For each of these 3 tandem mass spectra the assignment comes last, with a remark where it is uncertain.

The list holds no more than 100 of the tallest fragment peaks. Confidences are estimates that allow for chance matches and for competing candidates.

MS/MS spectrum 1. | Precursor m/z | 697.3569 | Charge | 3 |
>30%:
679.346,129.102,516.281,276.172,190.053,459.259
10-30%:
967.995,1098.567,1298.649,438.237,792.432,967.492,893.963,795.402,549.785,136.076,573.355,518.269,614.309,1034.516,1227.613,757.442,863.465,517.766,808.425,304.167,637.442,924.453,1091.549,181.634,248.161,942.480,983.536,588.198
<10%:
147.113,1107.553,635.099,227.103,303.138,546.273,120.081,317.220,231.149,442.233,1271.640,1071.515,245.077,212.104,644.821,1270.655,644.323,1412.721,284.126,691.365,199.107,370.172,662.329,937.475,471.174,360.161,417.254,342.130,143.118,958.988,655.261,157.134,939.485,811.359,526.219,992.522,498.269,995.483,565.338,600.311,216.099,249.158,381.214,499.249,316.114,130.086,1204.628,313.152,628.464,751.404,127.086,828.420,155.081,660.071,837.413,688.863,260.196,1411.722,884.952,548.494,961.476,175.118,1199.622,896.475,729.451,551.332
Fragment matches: 120.081: imm(F), 127.086: int GP-CO, 129.102: a1, 130.086: y1-NH3, 136.076: imm(Y), 147.113: y1, 155.081: int GP, 199.107: int PE-CO, 212.104: int PN, 216.099: int NT, 227.103: int PE, 245.077: int ED, 248.161: y2, 276.172: a2, 304.167: b2, 313.152: int PNT, 316.114: int DEA, 342.130: int PED, 370.172: int GPNT, 417.254: b3, 442.233: y4-NH3, 459.259: y4, 471.174: int PEDE, 498.269: y5-H2O, 499.249: y5-NH3, 516.281: y5, 526.219: int PSPED, 549.785: b9²⁺, 573.355: b4, 614.309: b10²⁺, 655.261: int PSPEDE, 662.329: y6-NH3, 679.346: y6, 691.365: p-H2O³⁺, 757.442: b6, 792.432: y7, 828.420: y15-H2O²⁺, 837.413: y15²⁺, 863.465: y8, 884.952: y16-H2O²⁺, 893.963: y16²⁺, 958.988: y17-NH3²⁺, 967.492: y17²⁺, 967.995: y17²⁺ isotope, 983.536: b8, 992.522: y9, 1098.567: b9, 1107.553: y10, 1227.613: b10, 1270.655: a11, 1298.649: b11, 1411.722: b12, 1412.721: b12 isotope
Best candidate: [+57.0215]-VFLRPSPEDEAIYGPNTK, 65%
Measured neutral mass: 2089.049 Da

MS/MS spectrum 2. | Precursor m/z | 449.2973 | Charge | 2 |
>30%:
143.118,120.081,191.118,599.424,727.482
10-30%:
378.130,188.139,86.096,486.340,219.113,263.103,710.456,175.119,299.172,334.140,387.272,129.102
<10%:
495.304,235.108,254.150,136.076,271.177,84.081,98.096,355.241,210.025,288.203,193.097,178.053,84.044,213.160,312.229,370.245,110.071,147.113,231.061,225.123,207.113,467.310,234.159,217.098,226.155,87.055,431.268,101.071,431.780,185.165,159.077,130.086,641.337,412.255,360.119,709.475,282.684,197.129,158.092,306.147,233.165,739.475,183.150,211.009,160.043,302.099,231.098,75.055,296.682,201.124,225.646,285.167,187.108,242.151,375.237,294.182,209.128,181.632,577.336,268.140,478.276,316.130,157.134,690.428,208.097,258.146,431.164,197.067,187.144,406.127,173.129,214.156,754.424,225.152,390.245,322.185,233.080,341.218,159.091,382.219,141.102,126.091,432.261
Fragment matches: 84.044: imm(Q-NH3), 86.096: imm(L/I), 101.071: imm(Q), 143.118: a1, 158.092: y1-NH3, 175.119: y1, 271.177: a2, 288.203: y2, 299.172: b2, 312.229: int LVV, 341.218: int QLV, 370.245: y3-NH3, 387.272: y3, 412.255: b3, 486.340: y4, 599.424: y5, 710.456: y6-NH3, 727.482: y6
Best candidate: [+57.0215]-LQLVVLR, 90%
Theoretical neutral mass: 896.5807 Da | Source protein: Tight junction protein 2 (Tjp2, Q9Z0U1) | Measured neutral mass: 896.580 Da

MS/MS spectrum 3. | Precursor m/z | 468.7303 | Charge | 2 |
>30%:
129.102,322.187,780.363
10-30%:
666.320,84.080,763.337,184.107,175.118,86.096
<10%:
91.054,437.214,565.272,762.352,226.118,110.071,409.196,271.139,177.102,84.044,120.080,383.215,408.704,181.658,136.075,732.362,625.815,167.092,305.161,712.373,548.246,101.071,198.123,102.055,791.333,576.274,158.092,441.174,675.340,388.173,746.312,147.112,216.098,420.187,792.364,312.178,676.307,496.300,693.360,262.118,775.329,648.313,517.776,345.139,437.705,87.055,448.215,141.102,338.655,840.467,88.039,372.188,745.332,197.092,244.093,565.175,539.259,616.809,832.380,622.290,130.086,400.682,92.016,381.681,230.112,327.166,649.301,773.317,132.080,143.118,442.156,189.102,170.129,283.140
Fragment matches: 84.044: imm(Q-NH3), 87.055: imm(N), 88.039: imm(D), 101.071: imm(Q), 120.080: imm(F), 129.102: a1, 158.092: y1-NH3, 175.118: y1, 216.098: int NT, 230.112: int TQ, 244.093: int QD, 271.139: b2, 283.140: y4²⁺, 305.161: y2-NH3, 322.187: y2, 345.139: int TQD, 372.188: b3, 381.681: y6-H2O²⁺, 420.187: y3-NH3, 437.214: y3, 548.246: y4-NH3, 565.272: y4, 648.313: y5-H2O, 666.320: y5, 763.337: y6-NH3, 780.363: y6
Best candidate: [+57.0215]-VNTQDFR, 90%
Theoretical neutral mass: 935.4461 Da | Source protein: Tight junction protein 2 (Tjp2, Q9Z0U1) | Measured neutral mass: 935.446 Da

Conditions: Derived from Mus musculus. Conditions of this sample: material: keratinocytes; genotype: Cre-inducible TurboID-MAP3K1 transgenic. Proteins were digested with trypsin. The mass spectrometer used was Orbitrap Eclipse, with HCD as the fragmentation method.